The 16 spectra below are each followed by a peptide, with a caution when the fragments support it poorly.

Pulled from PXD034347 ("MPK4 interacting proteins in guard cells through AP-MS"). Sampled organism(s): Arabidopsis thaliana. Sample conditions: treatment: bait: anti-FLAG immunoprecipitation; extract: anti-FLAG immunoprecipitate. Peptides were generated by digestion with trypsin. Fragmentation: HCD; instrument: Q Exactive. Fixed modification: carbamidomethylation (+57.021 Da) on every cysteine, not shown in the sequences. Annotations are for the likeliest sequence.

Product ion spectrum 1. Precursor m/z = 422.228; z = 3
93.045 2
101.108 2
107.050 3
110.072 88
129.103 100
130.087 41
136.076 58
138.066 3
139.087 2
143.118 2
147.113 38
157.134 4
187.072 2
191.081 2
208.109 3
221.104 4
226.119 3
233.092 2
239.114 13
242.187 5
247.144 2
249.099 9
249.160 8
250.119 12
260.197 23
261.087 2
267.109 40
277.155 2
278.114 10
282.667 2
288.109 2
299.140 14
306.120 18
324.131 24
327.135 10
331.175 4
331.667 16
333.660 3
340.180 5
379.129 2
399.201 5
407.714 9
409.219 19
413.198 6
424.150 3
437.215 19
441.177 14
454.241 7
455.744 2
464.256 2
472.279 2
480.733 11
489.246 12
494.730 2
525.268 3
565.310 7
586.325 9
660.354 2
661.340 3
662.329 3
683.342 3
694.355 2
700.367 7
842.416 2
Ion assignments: 147.113: y1, 260.197: y2, 586.325: y4, 700.367: y5, 267.109: b2, 324.131: b3, 437.215: b4, 565.310: b5, 340.180: b6++, 842.416: b7, 129.103: y1-H2O, 130.087: y1-NH3, 242.187: y2-H2O, 683.342: y5-NH3, 249.099: b2-H2O, 306.120: b3-H2O, 661.340: b6-H2O, 662.329: b6-NH3, 331.175: b6-H2O++, 331.667: b6-NH3++, 413.198: b7-NH3++, 494.730: b8-NH3++, 239.114: a2, 409.219: a4, 187.072: EG internal, 249.160: YL-CO internal, 250.119: NY-CO internal, 277.155: YL internal, 278.114: NY internal, 299.140: YY-CO internal, 327.135: YY internal, 441.177: NYY internal, 101.108: K immonium, 110.072: H immonium, 136.076: Y immonium
Best candidate: HEGLKNYYLK (0.99)
Modifications: none
Molecular formula: C59H89N15O16
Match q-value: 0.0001

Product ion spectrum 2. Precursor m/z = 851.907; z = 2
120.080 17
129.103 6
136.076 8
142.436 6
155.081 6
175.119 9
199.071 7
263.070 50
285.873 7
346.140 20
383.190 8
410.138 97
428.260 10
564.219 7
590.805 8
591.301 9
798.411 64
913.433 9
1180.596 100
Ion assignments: 175.119: y1, 428.260: y4, 798.411: y8, 913.433: y9, 1180.596: y12, 590.805: y12++, 263.070: b2, 410.138: b3, 199.071: b2-CH4SO, 346.140: b3-CH4SO, 155.081: PG internal, 383.190: PGID internal, 120.080: F immonium, 591.301: y12++ M+1
Best candidate: M(ox)DFIPGIDGPSEGVPR (0.90)
Modifications: oxidation on M1
Molecular formula: C74H115N19O25S
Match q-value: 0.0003

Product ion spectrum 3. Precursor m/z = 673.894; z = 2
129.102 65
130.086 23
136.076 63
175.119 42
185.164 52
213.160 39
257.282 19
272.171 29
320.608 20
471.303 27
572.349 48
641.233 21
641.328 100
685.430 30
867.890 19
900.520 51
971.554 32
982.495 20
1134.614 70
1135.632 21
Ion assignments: 175.119: y1, 272.171: y2, 471.303: y4, 572.349: y5, 685.430: y6, 900.520: y8, 971.554: y9, 1134.614: y10, 213.160: b2, 185.164: a2, 136.076: Y immonium
Best candidate: VIYASQITAKPR (0.99)
Modifications: none
Molecular formula: C61H103N17O17
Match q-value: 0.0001
Taxon: Arabidopsis thaliana

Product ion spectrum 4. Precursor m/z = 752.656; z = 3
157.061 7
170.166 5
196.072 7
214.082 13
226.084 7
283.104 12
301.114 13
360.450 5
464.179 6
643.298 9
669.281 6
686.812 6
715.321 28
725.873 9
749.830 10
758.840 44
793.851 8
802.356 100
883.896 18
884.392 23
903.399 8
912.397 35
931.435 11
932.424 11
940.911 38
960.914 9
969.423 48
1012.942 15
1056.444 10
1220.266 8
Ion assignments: 643.298: y13++, 686.812: y14++, 715.321: y15++, 758.840: y16++, 802.356: y17++, 883.896: y18++, 912.397: y19++, 940.911: y20++, 969.423: y21++, 1012.942: y22++, 1056.444: y23++, 931.435: y10-NH3, 749.830: y16-H2O++, 793.851: y17-NH3++, 903.399: y19-H2O++, 960.914: y21-NH3++, 214.082: b3-H2O, 301.114: b4-H2O, 884.392: y18++ M+1
Best candidate: GSSSGGGYSSGSSSYGSGGRQSGSR (0.90)
Modifications: none
Molecular formula: C86H134N32O40
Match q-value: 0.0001
Taxon: Homo sapiens

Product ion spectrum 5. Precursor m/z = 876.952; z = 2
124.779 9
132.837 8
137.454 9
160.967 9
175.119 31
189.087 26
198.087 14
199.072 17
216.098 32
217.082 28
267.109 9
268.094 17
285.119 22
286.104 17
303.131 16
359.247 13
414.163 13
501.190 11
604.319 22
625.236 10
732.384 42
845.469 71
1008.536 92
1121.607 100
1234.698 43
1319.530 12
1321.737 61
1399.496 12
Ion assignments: 175.119: y1, 359.247: y3, 604.319: y5, 732.384: y6, 845.469: y7, 1008.536: y8, 1121.607: y9, 1234.698: y10, 1321.737: y11, 217.082: b2, 199.072: b2-H2O, 286.104: b3-H2O, 414.163: b4-H2O, 501.190: b5-H2O, 189.087: a2, 198.087: SQ-H2O internal, 216.098: SQ internal, 285.119: SQS-H2O internal, 303.131: SQS internal
Best candidate: DTSQSILYLQMNALR (0.99)
Modifications: none
Molecular formula: C75H125N21O25S
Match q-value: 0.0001

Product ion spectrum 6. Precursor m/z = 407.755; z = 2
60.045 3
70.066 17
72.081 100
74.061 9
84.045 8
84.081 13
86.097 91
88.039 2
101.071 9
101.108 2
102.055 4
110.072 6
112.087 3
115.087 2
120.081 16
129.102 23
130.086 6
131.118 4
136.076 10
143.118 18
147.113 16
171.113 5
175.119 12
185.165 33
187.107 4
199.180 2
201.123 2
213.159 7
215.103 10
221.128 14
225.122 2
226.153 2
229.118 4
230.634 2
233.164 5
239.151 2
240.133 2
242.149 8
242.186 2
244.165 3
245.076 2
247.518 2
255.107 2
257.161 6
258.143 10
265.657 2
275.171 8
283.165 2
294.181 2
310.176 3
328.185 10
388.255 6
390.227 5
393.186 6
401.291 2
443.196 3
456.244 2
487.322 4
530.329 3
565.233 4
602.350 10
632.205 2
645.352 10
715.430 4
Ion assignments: 147.113: y1, 275.171: y2, 388.255: y3, 487.322: y4, 244.165: y4++, 602.350: y5, 715.430: y6, 213.159: b2, 328.185: b3, 129.102: y1-H2O, 130.086: y1-NH3, 257.161: y2-H2O, 258.143: y2-NH3, 310.176: b3-H2O, 185.165: a2, 187.107: DV-CO internal, 201.123: LD-CO internal, 215.103: DV internal, 229.118: LD internal, 242.149: LQ internal, 456.244: DVLQ internal, 72.081: V immonium, 84.045: Q-NH3 immonium, 84.081: K-NH3 immonium, 86.097: L/I immonium, 88.039: D immonium, 101.071: Q immonium, 101.108: K immonium
Best candidate: VLDVLQK (0.99)
Modifications: none
Molecular formula: C37H67N9O11
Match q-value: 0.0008

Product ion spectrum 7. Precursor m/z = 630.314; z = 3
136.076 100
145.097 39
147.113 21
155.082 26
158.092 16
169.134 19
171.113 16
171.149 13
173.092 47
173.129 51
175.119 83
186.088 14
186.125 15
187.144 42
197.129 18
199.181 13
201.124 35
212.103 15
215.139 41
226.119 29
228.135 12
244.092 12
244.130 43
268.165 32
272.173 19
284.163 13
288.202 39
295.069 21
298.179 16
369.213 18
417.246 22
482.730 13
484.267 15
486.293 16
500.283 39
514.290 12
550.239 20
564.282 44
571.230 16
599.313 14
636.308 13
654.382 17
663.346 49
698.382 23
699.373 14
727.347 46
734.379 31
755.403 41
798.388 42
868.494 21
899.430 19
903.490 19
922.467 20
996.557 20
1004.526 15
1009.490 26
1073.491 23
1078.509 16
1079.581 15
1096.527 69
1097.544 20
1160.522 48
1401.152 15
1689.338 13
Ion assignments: 175.119: y1, 288.202: y2, 417.246: y3, 564.282: y4, 727.347: y5, 899.430: y7, 1073.491: y9, 1160.522: y10, 173.092: b2, 486.293: b5, 158.092: y1-NH3, 500.283: y4-CH4SO, 663.346: y5-CH4SO, 922.467: y8-CH4SO, 1009.490: y9-CH4SO, 1096.527: y10-CH4SO, 155.082: b2-H2O, 268.165: b3-H2O, 369.213: b4-H2O, 145.097: a2, 136.076: Y immonium
Best candidate: ATLTVDKSSSATYM(ox)ELR (0.98)
Modifications: oxidation on M14
Molecular formula: C79H133N21O30S
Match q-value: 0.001

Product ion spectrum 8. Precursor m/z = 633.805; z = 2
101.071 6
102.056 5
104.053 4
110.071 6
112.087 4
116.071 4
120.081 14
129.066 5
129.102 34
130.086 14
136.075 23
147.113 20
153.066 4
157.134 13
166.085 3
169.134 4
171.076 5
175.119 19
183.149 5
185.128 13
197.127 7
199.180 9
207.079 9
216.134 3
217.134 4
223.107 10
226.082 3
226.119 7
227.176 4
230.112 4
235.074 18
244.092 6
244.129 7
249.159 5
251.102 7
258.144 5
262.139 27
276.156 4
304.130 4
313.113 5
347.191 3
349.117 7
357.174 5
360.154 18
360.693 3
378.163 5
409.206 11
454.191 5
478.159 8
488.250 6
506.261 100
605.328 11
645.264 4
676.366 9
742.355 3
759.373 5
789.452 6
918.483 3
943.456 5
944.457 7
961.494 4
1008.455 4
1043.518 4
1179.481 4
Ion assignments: 147.113: y1, 262.139: y2, 409.206: y3, 506.261: y4, 605.328: y5, 676.366: y6, 789.452: y7, 918.483: y8, 235.074: b2, 349.117: b3, 478.159: b4, 129.102: y1-H2O, 130.086: y1-NH3, 244.129: y2-H2O, 488.250: y4-H2O, 171.076: b2-CH4SO, 207.079: a2, 157.134: LA-CO internal, 169.134: VP-CO internal, 185.128: LA internal, 197.127: VP internal, 226.082: NE-H2O internal, 244.092: NE internal, 357.174: NEL internal, 360.154: PFD internal, 102.056: E immonium, 104.053: M immonium, 120.081: F immonium
Best candidate: M(ox)SNELAVPFDK (0.99)
Modifications: oxidation on M1
Molecular formula: C55H87N13O19S
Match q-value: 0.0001

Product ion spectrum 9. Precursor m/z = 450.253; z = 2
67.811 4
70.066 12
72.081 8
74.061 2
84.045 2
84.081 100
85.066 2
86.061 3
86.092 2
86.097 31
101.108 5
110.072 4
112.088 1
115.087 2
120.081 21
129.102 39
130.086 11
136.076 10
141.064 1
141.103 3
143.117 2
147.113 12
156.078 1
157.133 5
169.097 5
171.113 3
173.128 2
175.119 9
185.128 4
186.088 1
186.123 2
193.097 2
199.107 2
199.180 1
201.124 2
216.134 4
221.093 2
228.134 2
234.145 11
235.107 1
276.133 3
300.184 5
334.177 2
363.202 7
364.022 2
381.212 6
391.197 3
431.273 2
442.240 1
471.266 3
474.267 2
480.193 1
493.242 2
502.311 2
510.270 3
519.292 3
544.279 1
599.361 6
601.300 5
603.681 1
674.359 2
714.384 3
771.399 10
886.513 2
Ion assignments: 147.113: y1, 234.145: y2, 381.212: y3, 544.279: y4, 601.300: y5, 714.384: y6, 771.399: y7, 186.123: b2, 519.292: b5, 129.102: y1-H2O, 130.086: y1-NH3, 216.134: y2-H2O, 363.202: y3-H2O, 169.097: b2-NH3, 101.108: a1, 228.134: GLG internal, 334.177: LGY internal, 391.197: GLGY internal, 84.081: K-NH3 immonium, 86.097: L/I immonium, 120.081: F immonium, 136.076: Y immonium
Best candidate: KGLGYFSK (0.99)
Modifications: none
Molecular formula: C43H66N10O11
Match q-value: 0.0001
Taxon: Arabidopsis thaliana

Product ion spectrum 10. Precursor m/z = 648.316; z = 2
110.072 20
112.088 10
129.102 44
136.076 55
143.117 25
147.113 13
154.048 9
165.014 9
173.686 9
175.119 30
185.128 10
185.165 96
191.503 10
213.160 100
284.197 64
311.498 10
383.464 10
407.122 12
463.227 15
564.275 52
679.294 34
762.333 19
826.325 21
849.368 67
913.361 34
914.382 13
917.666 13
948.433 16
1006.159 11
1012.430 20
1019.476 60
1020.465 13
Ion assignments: 175.119: y1, 463.227: y5, 564.275: y6, 679.294: y7, 826.325: y8, 913.361: y9, 1012.430: y10, 213.160: b2, 284.197: b3, 762.333: y8-CH4SO, 849.368: y9-CH4SO, 948.433: y10-CH4SO, 1019.476: y11-CH4SO, 185.165: a2, 185.128: IA internal, 112.088: R-NH3 immonium
Best candidate: VIAVSM(ox)DTGGSSR (0.99)
Modifications: oxidation on M6
Molecular formula: C51H90N16O21S
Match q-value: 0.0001

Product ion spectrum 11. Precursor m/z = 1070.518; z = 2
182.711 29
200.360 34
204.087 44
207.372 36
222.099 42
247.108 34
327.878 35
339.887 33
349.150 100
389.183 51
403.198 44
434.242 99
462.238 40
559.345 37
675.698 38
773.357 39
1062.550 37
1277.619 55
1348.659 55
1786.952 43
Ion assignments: 559.345: y5, 1062.550: y10, 1277.619: y12, 1348.659: y13, 349.150: b4, 462.238: b5, 434.242: a5
Best candidate: GAYGIVCAATNSETGEEVAIK (0.90)
Modifications: only the fixed ones
Molecular formula: C90H146N24O34S
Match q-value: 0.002

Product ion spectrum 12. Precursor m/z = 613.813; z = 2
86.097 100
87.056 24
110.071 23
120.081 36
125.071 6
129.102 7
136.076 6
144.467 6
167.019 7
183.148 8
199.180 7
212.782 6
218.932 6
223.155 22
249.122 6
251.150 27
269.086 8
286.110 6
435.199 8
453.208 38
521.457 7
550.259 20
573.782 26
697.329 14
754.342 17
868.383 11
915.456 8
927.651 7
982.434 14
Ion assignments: -
Best candidate: unknown

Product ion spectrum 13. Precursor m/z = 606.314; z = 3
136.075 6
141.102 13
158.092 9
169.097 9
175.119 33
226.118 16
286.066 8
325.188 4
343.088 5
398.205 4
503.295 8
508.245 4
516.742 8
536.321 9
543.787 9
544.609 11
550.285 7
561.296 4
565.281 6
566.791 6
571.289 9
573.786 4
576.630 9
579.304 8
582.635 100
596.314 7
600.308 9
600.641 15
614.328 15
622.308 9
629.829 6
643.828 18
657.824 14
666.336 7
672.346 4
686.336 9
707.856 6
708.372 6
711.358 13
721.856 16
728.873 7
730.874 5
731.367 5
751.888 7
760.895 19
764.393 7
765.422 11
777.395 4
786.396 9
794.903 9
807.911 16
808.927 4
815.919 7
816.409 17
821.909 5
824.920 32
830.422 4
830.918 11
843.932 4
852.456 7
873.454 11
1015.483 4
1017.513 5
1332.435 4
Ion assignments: -
Best candidate: not identified

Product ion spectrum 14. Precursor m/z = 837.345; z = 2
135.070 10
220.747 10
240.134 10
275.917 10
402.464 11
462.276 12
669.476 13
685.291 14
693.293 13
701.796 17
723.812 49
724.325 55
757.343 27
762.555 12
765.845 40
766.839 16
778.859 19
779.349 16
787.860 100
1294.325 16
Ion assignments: -
Best candidate: no confident match

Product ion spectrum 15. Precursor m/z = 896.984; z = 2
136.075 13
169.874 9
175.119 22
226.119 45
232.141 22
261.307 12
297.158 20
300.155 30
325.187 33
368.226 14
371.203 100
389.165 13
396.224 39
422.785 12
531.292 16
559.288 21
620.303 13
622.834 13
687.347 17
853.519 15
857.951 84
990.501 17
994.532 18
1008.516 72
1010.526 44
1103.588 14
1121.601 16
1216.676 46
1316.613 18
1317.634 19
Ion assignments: -
Best candidate: no reliable match

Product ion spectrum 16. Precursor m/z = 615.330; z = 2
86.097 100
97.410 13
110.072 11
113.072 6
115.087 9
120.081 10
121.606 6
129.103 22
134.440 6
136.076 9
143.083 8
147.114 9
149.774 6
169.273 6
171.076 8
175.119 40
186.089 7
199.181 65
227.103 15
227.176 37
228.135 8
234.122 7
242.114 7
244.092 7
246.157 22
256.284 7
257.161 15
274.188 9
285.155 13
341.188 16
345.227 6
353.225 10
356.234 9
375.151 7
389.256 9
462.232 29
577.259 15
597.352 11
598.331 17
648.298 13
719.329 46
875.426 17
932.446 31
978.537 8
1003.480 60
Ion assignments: -
Best candidate: unidentified